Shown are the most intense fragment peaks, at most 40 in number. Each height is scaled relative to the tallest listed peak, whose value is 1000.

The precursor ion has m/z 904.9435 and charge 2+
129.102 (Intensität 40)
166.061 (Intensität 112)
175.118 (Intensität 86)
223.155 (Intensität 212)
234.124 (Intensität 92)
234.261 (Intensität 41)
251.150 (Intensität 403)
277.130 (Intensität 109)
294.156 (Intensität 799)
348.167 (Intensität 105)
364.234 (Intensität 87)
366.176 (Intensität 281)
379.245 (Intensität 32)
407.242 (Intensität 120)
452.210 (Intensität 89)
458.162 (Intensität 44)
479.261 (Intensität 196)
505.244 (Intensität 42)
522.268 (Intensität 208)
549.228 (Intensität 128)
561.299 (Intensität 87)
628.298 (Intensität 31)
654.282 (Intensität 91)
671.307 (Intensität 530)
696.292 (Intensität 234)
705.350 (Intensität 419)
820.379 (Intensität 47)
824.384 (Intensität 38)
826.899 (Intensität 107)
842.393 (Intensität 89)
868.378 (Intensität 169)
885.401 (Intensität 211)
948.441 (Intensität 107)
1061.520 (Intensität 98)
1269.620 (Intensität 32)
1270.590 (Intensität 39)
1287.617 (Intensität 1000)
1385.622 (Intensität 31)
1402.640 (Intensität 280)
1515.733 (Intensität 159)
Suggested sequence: (+43.01)-IHIDPEIQDGSPTTSR (prob. 99%)
Mods: carbamylation on the N-terminus | Molecular formula: C75H121N23O29 | Theoretical neutral mass: 1807.8701 Da | Matched intensity: 65% | Bonds covered: 10 of 15 | Source protein: PDZ and LIM domain protein 4 (PDLIM4, P50479) | Protein positions: 102-117 | Taxon: Homo sapiens | Stretches of unproven order: P5-E6, G10-S11, P12-S15
Peak labels: a1 = 129.102, y1 = 175.118, int. HI-28 = 223.155, int. HI = 251.150, b2 = 294.156, int. HID = 366.176, a3 = 379.245, b3 = 407.242, b4 = 522.268, y5 = 561.299, y7 = 705.350, y8 = 820.379, y15(2+) = 826.899, y9 = 948.441, y10 = 1061.520, y12-18 = 1269.620, y12-17 = 1270.590, y12 = 1287.617, y13-17 = 1385.622, y13 = 1402.640, y14 = 1515.733

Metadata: organism=Homo sapiens. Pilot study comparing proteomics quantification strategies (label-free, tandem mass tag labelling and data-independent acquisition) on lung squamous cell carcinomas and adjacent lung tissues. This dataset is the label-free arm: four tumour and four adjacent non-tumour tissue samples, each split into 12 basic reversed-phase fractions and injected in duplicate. Sample conditions: material: lung tissue; clinical group: lung squamous cell carcinoma tumor; method: label-free LC-MS/MS, Q Exactive, basic reversed-phase fractionation; fraction: bRPLC fraction 04. The proteins underwent trypsin digestion. The method of fragmentation was HCD.